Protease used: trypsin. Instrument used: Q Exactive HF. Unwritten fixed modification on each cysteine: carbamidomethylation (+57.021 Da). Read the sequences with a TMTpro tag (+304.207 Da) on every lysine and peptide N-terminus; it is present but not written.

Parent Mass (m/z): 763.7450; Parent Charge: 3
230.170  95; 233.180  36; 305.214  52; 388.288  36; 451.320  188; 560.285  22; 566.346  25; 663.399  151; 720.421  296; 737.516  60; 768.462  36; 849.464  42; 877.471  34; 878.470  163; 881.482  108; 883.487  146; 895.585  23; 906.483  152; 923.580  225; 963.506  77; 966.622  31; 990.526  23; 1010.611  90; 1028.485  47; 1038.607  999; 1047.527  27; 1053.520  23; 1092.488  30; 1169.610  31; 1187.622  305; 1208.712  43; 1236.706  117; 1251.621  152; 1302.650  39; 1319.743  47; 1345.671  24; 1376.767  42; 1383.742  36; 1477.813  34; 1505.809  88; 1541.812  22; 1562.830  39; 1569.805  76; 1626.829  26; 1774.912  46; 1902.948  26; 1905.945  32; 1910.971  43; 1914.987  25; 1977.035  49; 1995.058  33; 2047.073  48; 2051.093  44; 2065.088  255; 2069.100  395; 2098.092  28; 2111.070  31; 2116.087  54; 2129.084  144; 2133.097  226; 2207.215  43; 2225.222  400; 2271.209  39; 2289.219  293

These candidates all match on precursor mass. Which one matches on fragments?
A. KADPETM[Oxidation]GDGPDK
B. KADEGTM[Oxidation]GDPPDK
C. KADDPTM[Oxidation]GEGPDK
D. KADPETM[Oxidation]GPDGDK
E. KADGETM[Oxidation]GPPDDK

C, peptide KADDPTM[Oxidation]GEGPDK. b and y ion matches: 8 for A, 6 for B, 15 for C, 4 for D and 4 for E.

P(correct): 99%
Explained peaks:
m/z 1038.607: b4+
m/z 1187.622: y9-CH4SO+
m/z 720.421: y4+
m/z 2289.219: p+
m/z 923.580: b3+
m/z 451.320: y1+
m/z 906.483: y6+
m/z 1251.621: y9+
m/z 663.399: y3+
m/z 1236.706: b6+
m/z 1010.611: a4+
m/z 1505.809: b9-CH4SO+
m/z 1569.805: b9+
m/z 737.516: b1+
m/z 305.214: cleaved tag
m/z 1319.743: b7-CH4SO+
m/z 1774.912: b12-CH4SO+
m/z 1208.712: a6+
m/z 1376.767: b8-CH4SO+
m/z 849.464: y5+
m/z 1302.650: y10-CH4SO+
m/z 1562.830: b10-CH4SO+
m/z 1383.742: b7+
m/z 1626.829: b10+
m/z 566.346: y2+
m/z 895.585: a3+
m/z 1053.520: y7+
m/z 1541.812: a9+